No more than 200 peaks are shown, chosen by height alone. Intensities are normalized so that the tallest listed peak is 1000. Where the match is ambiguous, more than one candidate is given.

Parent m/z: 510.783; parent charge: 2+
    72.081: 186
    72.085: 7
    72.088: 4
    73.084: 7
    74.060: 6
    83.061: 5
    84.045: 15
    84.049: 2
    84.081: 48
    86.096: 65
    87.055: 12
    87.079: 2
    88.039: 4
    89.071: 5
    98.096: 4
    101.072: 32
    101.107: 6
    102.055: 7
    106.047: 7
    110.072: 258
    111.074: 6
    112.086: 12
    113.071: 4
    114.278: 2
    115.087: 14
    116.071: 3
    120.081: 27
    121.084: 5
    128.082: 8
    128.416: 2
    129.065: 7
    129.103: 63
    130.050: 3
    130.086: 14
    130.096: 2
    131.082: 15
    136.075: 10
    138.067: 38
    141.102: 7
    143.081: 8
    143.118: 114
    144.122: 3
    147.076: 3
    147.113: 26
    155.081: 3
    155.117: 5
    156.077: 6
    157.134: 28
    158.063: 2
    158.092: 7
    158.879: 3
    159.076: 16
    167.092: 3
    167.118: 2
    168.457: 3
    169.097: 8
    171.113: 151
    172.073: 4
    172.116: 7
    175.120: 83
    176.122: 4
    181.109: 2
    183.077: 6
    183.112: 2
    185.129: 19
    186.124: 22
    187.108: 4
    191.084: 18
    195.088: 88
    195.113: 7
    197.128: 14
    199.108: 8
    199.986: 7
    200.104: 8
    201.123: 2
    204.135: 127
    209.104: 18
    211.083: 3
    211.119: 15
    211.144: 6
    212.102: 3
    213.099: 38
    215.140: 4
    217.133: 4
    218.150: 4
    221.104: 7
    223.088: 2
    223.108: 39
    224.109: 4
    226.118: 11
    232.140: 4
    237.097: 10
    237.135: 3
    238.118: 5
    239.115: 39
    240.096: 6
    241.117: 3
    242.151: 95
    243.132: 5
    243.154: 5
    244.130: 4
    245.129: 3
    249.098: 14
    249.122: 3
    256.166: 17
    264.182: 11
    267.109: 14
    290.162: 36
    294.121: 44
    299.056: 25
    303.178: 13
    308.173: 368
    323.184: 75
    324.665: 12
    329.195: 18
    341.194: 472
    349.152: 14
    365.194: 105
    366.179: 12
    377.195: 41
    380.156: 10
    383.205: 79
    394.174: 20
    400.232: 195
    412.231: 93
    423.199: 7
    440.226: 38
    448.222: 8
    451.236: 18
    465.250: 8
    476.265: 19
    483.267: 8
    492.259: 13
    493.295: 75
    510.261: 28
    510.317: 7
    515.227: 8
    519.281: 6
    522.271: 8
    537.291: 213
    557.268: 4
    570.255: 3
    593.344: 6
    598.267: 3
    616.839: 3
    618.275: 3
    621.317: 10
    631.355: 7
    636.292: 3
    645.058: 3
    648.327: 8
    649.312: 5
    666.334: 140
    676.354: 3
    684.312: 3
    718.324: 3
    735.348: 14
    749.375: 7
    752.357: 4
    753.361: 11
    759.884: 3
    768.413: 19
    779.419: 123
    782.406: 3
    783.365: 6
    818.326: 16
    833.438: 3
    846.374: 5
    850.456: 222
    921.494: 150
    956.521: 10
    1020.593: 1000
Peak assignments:
  175.12 y1
  303.18 y2
  400.23 y3
  537.29 y4
  666.33 y5
  779.42 y6
  850.46 y7
  921.49 y8
  171.11 b2
  242.15 b3
  158.09 y1-NH3
  383.21 y3-NH3
  519.28 y4-H2O
  648.33 y5-H2O
  649.31 y5-NH3
  324.67 y5-H2O++
  143.12 a2
  256.17 internal-AAL
  72.08 immonium V
  84.05 immonium E-H2O
  86.10 immonium L/I
  101.07 immonium Q
  102.06 immonium E
  110.07 immonium H
  112.09 immonium R-NH3
  73.08 immonium V M+1
  111.07 immonium H M+1
  144.12 a2 M+1
  172.12 b2 M+1
  176.12 y1 M+1
  243.15 b3 M+1
Plausible peptides:
1) VAALEHPQR, probability 99%
Modified residues: none
Chemical formula: C44H73N15O13
Theoretical neutral mass: 1019.5512 Da
Share of listed intensity explained: 37%
Cleavages seen: 8 of 8
Protein: Erythronolide synthase, modules 1 and 2 (eryA4, A0ABY3YT70)

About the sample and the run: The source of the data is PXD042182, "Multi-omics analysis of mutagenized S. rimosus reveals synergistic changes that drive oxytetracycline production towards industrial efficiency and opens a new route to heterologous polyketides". The origin of the sample is Streptomyces rimosus subsp. rimosus. Recorded for this sample: material: cells. Digested with trypsin. Measurements were performed with Q Exactive HF as the instrument. The software merged each recognised isotope cluster into one peak at charge 1.